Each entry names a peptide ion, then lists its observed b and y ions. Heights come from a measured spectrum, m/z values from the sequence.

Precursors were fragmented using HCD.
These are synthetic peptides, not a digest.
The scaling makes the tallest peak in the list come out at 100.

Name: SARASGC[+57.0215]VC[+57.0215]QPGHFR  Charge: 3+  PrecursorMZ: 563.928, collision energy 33
159.076(2.2) (b2),175.119(9.2) (y1),230.127(2.4) (y3(2+)),307.164(20.5) (y5(2+)),322.187(4.7) (y2)
345.653(10.6) (b7(2+)),395.187(8.0) (b8(2+)),473.247(3.5) (b5),475.203(3.0) (b9(2+)),516.268(11.7) (y4)
530.268(4.0) (b6),613.320(100.0) (y5),684.798(4.5) (b13(2+)),690.299(37.8) (b7),741.379(16.3) (y6)
758.333(8.6) (b14(2+)),766.354(9.1) (y13(2+)),789.367(33.3) (b8),901.410(14.6) (y7),949.398(13.3) (b9)
1077.456(6.7) (b10)

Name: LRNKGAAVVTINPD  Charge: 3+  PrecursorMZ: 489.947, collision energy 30
134.045(6.4) (y1),231.098(100.0) (y2),345.140(1.7) (y3),356.217(1.8) (b7(2+)),384.235(1.3) (b3)
405.751(9.9) (b8(2+)),455.285(9.7) (b9(2+)),505.809(15.5) (b10(2+)),512.330(1.8) (b4),562.351(6.2) (b11(2+))
619.372(11.5) (b12(2+)),640.389(1.8) (b6),711.426(2.9) (b7),810.494(6.0) (b8),909.563(7.3) (b9)
1010.611(3.0) (b10)

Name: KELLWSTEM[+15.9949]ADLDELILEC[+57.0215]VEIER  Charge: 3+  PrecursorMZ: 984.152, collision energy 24
175.119(12.6) (y1),304.162(19.6) (y2),371.229(5.9) (b3),417.246(21.2) (y3),484.313(16.1) (b4)
524.261(4.3) (y8(2+)),546.288(22.4) (y4),580.803(5.5) (y9(2+)),645.357(16.0) (y5),660.811(6.1) (b11(2+))
670.392(20.3) (b5),717.353(4.1) (b12(2+)),757.424(2.7) (b6),774.866(12.1) (b13(2+)),805.387(42.8) (y6)
839.387(49.5) (b14(2+)),858.472(2.7) (b7),873.435(3.8) (y14(2+)),895.930(29.5) (b15(2+)),934.430(77.1) (y7)
952.471(15.8) (b16(2+)),987.515(6.0) (b8),1009.014(5.4) (b17(2+)),1047.514(100.0) (y8),1073.535(2.1) (b18(2+))
1134.550(3.2) (b9),1160.598(36.3) (y9),1205.587(3.2) (b10),1273.682(7.2) (y10),1320.614(4.7) (b11)
1433.698(4.9) (b12),1517.752(3.3) (y12),1677.768(4.9) (b14),1790.852(3.0) (b15),1903.936(2.8) (b16)

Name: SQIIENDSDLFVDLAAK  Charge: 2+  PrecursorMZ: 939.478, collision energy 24
147.113(4.9) (y1),216.098(100.0) (b2),218.150(13.3) (y2),289.187(13.8) (y3),329.182(92.7) (b3)
402.271(15.6) (y4),442.266(27.7) (b4),517.298(22.6) (y5),571.309(13.4) (b5),616.366(14.4) (y6)
763.435(22.3) (y7),800.378(3.8) (b7),831.933(10.0) (y15(2+)),876.519(8.1) (y8),991.546(6.3) (y9)
1078.578(18.3) (y10),1193.605(22.1) (y11),1307.648(37.4) (y12),1436.690(59.2) (y13),1549.774(30.8) (y14)
1662.859(6.3) (y15)

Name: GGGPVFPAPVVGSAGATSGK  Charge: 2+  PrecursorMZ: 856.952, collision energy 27
269.124(2.9) (b4),368.193(17.4) (b5),392.214(1.4) (y4),515.261(29.5) (b6),515.780(3.1) (y12(2+))
520.273(2.2) (y6),591.310(1.1) (y7),599.825(2.6) (y14(2+)),612.314(1.5) (b7),673.359(13.2) (y15(2+))
678.342(1.2) (y8),683.351(6.5) (b8),722.893(1.0) (y16(2+)),735.363(6.7) (y9),771.420(3.1) (y17(2+))
799.930(2.3) (y18(2+)),834.432(4.9) (y10),879.472(1.8) (b10),933.500(1.0) (y11),978.541(1.5) (b11)
1030.553(28.4) (y12),1101.590(6.0) (y13),1198.643(100.0) (y14),1345.711(15.3) (y15)